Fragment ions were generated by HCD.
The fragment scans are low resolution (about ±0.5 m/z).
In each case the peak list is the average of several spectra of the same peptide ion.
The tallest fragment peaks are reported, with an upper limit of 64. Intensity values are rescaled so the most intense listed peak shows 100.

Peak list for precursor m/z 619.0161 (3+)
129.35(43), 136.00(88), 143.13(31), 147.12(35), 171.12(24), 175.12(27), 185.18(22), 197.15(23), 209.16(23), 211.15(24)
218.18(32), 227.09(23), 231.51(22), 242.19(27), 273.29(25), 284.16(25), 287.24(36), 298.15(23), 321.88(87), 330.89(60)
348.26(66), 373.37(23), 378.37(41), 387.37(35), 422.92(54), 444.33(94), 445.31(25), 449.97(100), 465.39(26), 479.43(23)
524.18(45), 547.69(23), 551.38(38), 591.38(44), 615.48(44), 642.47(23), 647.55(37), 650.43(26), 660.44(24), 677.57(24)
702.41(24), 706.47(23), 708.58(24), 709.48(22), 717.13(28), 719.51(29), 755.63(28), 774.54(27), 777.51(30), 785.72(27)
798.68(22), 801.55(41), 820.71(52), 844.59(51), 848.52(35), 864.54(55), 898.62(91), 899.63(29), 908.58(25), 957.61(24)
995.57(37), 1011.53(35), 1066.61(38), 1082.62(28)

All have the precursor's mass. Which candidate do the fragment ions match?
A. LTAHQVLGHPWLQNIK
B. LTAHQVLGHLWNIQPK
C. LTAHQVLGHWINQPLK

LTAHQVLGHPWLQNIK, labeled A.

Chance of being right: 0.99
Labelled peaks:
449.97: y7++
898.62: y7
524.18: y13+++
615.48: y5
801.55: y6
551.38: b5
147.12: y1
899.63: y7 isotope
717.13: y12++
242.19: y2-H2O
785.72: y13++
650.43: b6
957.61: b9
677.57: b12++
197.15: b2-H2O
479.43: b9++
798.68: b14++